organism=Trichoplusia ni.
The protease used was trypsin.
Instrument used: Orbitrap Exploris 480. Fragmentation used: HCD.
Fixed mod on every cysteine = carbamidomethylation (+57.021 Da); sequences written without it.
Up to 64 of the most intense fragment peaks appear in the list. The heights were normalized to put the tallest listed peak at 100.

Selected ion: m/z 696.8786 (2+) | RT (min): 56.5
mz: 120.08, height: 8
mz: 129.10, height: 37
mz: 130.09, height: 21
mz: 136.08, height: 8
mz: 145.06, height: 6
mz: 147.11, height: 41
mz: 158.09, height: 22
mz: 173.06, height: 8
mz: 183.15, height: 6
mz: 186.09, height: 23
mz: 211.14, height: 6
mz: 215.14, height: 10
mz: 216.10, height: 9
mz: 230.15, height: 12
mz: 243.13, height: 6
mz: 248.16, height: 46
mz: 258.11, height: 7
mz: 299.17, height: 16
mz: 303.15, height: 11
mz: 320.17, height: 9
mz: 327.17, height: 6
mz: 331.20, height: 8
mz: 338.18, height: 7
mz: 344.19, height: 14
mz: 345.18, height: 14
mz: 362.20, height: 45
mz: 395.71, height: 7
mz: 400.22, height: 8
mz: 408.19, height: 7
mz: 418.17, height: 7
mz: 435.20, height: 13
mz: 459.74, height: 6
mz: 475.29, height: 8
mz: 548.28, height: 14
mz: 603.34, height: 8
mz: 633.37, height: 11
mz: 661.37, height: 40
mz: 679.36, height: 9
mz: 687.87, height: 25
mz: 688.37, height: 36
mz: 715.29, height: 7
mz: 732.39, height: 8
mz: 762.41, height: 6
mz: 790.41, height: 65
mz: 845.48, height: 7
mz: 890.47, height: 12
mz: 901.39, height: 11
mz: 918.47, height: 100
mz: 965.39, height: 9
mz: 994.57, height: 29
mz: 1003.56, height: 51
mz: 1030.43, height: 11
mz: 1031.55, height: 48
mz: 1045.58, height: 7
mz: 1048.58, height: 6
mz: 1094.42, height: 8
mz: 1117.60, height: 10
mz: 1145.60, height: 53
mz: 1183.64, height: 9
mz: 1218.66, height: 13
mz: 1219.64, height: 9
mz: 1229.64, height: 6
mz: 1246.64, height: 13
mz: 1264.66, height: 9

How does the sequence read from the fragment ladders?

Charge 2+ and m/z 696.8786 put the neutral mass of the precursor at 1391.743 Da.

Series: y; read from: C-terminus; start: water plus a proton (19.018):
y1 147.11: +128.09 = K
y2 248.16: +101.05 = T
y3 362.20: +114.04 = N
y4 475.29: +113.09 = L/I
y5 603.34: +128.05 = Q
y6 732.39: +129.05 = E
y7 845.48: +113.09 = L/I
Going from the last y ion to the whole peptide (MH+): 547.27 = a gap (residues unknown)

In the b series, reading runs from the N-terminus and begins at a proton (1.007):
b2 320.17: +319.16 = maybe R + Y; order not shown
b3 435.20: +115.03 = D
b4 548.28: +113.08 = L/I
b5 661.37: +113.09 = L/I
b6 790.41: +129.04 = E
b7 918.47: +128.06 = Q
b8 1031.55: +113.08 = L/I
b9 1145.60: +114.05 = N
b10 1246.64: +101.04 = T
Step from the last b ion to MH+ less water: 128.10 = K

These singly charged ions give only part of the sequence: (319.16 Da)DLLEQLNTK. L = Leu or Ile.

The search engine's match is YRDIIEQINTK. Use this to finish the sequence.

Gap 319.16 -> YR (319.164)
Whole peptide: calculated 1391.741 Da, measured 1391.743.

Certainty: 99%
Ions assigned:
147.11 y1+
248.16 y2+
362.20 y3+
475.29 y4+
603.34 y5+
732.39 y6+
845.48 y7+
320.17 b2+
435.20 b3+
548.28 b4+
661.37 b5+
790.41 b6+
395.71 b6++
918.47 b7+
459.74 b7++
1031.55 b8+
1145.60 b9+
1246.64 b10+
129.10 y1-H2O+
130.09 y1-NH3+
230.15 y2-H2O+
344.19 y3-H2O+
345.18 y3-NH3+
303.15 b2-NH3+
418.17 b3-NH3+
633.37 a5+
762.41 a6+
890.47 a7+
1003.56 a8+
1117.60 a9+
687.87 parent-H2O++
688.37 parent-NH3++
215.14 IE-CO internal
216.10 NT internal
243.13 IE internal
258.11 EQ internal
136.08 Imm-Y